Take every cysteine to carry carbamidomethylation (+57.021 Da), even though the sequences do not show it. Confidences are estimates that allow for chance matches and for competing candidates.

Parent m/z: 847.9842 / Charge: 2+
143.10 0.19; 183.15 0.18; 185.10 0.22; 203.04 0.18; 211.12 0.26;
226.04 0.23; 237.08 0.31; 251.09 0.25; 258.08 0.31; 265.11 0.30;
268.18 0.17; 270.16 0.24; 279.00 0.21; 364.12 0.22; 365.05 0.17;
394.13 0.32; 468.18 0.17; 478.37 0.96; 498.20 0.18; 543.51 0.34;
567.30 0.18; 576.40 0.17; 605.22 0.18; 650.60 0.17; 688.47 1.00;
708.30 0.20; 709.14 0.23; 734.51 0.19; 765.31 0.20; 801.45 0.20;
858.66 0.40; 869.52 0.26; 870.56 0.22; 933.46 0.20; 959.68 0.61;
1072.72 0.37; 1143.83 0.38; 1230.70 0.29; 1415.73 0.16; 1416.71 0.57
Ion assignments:
y2 +IK[Label:13C(6)15N(2)]	268.18
y4 +PL	478.37
y6 +PL	688.47
y7 +I	801.45
y8 +G	858.66
y9 +T	959.68
y10 +L	1072.72
y11 +A	1143.83
y12 +S	1230.70
y14 +DA	1416.71
y14^2	709.14
b2 +FM	279.00
b3 +D	394.13
y3-17	364.12
b6-18	605.22
a2	251.09
a7	708.30
Rank 1: FMDASALTGIPLPLIK[Label:13C(6)15N(2)] (confidence 99%)
Modifications: a heavy SILAC label on K16 | Matched intensity: 57% | Backbone bonds with an ion: 11 of 15 | Neutral mass: 1693.954 Da

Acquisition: Sample from Homo sapiens. Sample conditions: strain: HEK293 Flp-In T-REx; material: whole cell lysate; medium: SILAC DMEM high glucose with 10% dialyzed FBS; time: 72 h after siRNA transfection; silac mix: TRABD siRNA versus non-targeting siRNA. Cleavage enzyme: trypsin. Fragment spectra were generated by HCD and measured on Orbitrap Ascend. MS2 resolution: low (0.5 m/z tolerance).